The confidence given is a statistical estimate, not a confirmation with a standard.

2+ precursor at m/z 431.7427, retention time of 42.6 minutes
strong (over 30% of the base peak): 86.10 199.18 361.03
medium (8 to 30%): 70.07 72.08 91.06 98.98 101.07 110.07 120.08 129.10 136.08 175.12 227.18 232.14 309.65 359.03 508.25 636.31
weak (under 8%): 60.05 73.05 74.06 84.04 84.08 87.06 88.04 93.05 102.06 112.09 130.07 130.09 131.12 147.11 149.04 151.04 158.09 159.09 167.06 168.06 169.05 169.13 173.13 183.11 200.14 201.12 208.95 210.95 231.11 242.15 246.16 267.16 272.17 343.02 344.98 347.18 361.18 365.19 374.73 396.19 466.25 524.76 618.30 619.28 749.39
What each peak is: 175.12 is y1+ +R; 232.14 is y2+ +G; 361.18 is y3+ +E; 508.25 is y4+ +F; 636.31 is y5+ +Q; 749.39 is y6+ +L; 227.18 is b2+ +LL; 158.09 is y1-NH3+; 618.30 is y5-H2O+; 619.28 is y5-NH3+; 309.65 is y5-H2O++; 199.18 is a2+; 242.15 is int. LQ; 84.04 is Imm-E-H2O; 86.10 is Imm-L/I; 101.07 is Imm-Q; 102.06 is Imm-E; 112.09 is Imm-R-NH3; 120.08 is Imm-F
Call: LLQFEGR - 99%
Mods: none
Elemental formula: C39H63N11O11
Intensity explained: 47%
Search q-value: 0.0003
Species: Homo sapiens
Measured neutral mass: 861.471 Da

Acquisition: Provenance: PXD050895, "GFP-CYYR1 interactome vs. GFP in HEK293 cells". Material from Homo sapiens was analysed. The study asks which proteins interact with the previously uncharacterised protein CYYR1. HEK293 cells were transfected with GFP-CYYR1 or GFP alone, and lysates were purified on GFP-Trap resin and compared by label-free quantitative proteomics, with five biological replicates per condition. Experimental condition: strain: HEK293; material: cell lysate; extract: GFP-Trap affinity pull-down. The peptides come from proteins digested with trypsin. How were the spectra acquired? On Q Exactive HF-X, using HCD.